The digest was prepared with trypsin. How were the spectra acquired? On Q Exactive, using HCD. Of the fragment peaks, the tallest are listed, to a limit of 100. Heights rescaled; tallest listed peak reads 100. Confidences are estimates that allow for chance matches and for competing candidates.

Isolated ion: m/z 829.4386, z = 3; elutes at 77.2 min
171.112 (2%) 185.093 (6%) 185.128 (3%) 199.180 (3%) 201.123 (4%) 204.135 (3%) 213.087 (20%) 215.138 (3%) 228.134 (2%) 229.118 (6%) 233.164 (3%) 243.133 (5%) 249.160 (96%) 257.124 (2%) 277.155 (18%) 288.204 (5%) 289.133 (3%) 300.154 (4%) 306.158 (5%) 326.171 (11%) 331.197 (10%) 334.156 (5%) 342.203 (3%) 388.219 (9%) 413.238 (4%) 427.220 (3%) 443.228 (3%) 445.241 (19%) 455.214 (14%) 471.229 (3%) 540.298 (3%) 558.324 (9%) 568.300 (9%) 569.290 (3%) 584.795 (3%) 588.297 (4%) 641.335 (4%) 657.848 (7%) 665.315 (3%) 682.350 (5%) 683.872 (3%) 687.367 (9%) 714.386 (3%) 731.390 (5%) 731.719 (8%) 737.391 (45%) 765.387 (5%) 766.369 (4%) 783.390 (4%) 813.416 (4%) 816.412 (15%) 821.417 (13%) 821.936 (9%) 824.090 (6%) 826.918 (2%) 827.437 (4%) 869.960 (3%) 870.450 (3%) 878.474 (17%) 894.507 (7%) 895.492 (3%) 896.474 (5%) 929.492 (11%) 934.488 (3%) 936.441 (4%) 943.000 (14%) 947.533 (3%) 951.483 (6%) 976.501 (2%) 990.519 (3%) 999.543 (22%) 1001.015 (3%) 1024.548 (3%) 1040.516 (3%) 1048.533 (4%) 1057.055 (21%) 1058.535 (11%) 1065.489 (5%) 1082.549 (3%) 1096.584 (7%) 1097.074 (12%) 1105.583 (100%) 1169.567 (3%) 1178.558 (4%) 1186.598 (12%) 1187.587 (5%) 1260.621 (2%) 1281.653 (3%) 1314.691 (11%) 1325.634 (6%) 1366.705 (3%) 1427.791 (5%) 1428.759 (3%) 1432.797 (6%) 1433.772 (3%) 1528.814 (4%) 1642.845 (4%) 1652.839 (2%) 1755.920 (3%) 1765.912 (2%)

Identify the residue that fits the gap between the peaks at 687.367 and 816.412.
The gap equals 129.045 and corresponds to glutamate (E), which has a residue mass of 129.043.

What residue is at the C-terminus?
That is lysine (K).

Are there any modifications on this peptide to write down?
Nope.

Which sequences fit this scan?
YIPDLELNTLKQELEELGGPSK
Probability: 0.99

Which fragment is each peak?
331.20 y3 +PSK; 388.22 y4 +G; 445.24 y5 +G; 558.32 y6 +L; 687.37 y7 +E; 816.41 y8 +E; 929.49 y9 +L; 1058.54 y10 +E; 1186.60 y11 +Q; 1314.69 y12 +K; 657.85 y12^2; 1427.79 y13 +L; 714.39 y13^2; 1528.81 y14 +T; 1642.85 y15 +N; 821.94 y15^2; 878.47 y16^2 +L; 943.00 y17^2 +E; 999.54 y18^2 +L; 1057.06 y19^2 +D; 1105.58 y20^2 +P; 737.39 y20^3; 277.16 b2 +YI; 1428.76 b12; 1040.52 y10-H2O; 1169.57 y11-NH3; 584.80 y11-H2O^2; 813.42 y15-NH3^2; 869.96 y16-NH3^2; 934.49 y17-NH3^2; 1048.53 y19-NH3^2; 1096.58 y20-H2O^2; 1097.07 y20-NH3^2; 471.23 b4-H2O; 827.44 b14-NH3^2; 249.16 a2; 171.11 internal-LG; 185.09 internal-PS; 201.12 internal-DL-CO; 213.09 internal-PD; 215.14 internal-TL; 228.13 internal-LN; 229.12 internal-DL; 243.13 internal-LE; 300.15 internal-ELG; 326.17 internal-IPD; 455.21 internal-PDLE; 568.30 internal-PDLEL